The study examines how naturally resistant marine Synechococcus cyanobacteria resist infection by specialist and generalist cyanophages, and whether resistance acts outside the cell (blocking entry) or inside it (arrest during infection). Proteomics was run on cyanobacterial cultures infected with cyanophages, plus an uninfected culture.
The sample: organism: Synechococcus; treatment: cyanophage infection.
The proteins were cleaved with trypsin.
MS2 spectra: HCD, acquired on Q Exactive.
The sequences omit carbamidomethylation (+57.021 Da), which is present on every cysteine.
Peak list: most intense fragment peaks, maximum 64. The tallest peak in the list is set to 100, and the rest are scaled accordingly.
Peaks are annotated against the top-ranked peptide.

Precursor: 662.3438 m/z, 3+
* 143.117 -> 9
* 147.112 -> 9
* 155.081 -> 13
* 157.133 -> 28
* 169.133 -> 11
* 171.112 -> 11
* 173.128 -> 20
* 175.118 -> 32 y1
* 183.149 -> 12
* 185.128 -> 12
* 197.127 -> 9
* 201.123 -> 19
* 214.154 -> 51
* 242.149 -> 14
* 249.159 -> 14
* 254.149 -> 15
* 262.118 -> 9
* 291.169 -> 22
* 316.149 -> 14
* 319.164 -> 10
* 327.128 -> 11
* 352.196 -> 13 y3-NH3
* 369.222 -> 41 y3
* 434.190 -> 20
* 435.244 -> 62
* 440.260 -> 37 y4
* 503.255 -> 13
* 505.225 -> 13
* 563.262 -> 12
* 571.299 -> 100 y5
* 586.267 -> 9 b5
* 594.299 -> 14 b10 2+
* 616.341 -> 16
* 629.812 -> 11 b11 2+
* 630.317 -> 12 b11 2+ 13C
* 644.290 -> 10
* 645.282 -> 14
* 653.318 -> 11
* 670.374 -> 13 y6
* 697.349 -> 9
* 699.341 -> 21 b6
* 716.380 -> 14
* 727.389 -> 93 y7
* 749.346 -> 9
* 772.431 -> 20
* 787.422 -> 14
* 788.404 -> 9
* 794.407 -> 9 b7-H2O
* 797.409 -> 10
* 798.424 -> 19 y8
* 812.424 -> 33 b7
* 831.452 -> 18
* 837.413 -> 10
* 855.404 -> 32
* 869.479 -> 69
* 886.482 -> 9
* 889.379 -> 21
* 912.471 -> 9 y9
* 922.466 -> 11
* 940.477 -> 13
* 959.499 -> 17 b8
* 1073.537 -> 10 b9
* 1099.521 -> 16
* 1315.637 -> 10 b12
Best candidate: YGHLDLLFNNAGVMAPPR
Conf.: 90%
Calculated monoisotopic mass: 1983.9989 Da
Intensity explained: 40%
Bond coverage: 12 of 17
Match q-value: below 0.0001
Precursor neutral mass: 1984.010 Da
Order taken from the database: Y1-D5